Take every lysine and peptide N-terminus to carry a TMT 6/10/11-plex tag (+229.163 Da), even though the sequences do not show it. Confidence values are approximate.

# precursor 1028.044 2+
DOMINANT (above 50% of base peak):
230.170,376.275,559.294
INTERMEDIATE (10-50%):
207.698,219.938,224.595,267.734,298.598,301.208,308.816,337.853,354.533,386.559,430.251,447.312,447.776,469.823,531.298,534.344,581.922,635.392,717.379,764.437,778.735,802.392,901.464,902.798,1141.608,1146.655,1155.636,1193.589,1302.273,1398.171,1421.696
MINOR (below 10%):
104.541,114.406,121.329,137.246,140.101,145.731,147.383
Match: AEEWGVQYVETSAK, 99%
Molecular formula: C87[13C]8H145N19[15N]2O29; Theoretical neutral mass: 2054.0726 Da; Matched intensity: 55%; Cleavages seen: 10 of 13; Organism: Canis lupus
Assigned peaks:
230.170,whole tag
301.208,b1
376.275,y1
430.251,b2
447.312,y2
531.298,a3
534.344,y3
559.294,b3
635.392,y4
764.437,y5
802.392,b5
901.464,b6

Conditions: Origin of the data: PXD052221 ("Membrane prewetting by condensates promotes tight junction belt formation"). The material is from Canis lupus familiaris. Digestion: trypsin. Acquired on Orbitrap Fusion Lumos.